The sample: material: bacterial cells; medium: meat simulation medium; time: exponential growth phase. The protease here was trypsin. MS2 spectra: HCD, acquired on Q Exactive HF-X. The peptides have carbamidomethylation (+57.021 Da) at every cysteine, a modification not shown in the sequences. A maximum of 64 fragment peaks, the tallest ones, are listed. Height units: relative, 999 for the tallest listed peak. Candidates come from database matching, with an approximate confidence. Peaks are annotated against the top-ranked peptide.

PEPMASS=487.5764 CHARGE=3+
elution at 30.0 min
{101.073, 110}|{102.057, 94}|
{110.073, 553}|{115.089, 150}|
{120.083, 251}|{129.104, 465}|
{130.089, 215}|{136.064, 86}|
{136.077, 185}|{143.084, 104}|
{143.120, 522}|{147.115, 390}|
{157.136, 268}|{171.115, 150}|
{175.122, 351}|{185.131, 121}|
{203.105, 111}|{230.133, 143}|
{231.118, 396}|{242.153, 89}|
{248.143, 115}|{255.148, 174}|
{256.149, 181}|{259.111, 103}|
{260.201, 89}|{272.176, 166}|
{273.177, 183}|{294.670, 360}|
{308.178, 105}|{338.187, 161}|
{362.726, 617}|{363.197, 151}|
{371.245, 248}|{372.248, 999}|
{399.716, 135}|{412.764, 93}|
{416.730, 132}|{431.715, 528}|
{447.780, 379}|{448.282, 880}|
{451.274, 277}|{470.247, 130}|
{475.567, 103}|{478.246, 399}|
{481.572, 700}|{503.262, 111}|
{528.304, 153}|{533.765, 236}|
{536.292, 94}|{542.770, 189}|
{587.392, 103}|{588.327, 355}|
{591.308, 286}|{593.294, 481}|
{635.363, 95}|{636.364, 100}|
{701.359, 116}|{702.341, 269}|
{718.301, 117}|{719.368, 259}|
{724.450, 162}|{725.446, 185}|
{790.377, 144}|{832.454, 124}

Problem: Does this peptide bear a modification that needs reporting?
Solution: No, none.

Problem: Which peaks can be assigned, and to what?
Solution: 101.07 -> a1; 102.06 -> E immonium; 110.07 -> H immonium; 120.08 -> F immonium; 136.08 -> Y immonium; 175.12 -> y1; 248.14 -> a2; 259.11 -> b2-NH3; 294.67 -> y4^2; 338.19 -> y2; 363.20 -> y5^2; 451.27 -> y3; 478.25 -> y7^2; 481.57 -> parent-H2O^3; 533.77 -> y8-H2O^2; 542.77 -> y8^2; 593.29 -> y9^2

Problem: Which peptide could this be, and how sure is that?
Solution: QFTETEHHLYR
Conf.: almost certain

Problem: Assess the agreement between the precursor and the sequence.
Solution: Computed m/z 487.5688, giving +15.7 ppm error.

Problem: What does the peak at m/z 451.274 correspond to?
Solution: The peak at m/z 451.274 is assigned to y3, which represents the last 3 residues (LYR), charge 1+.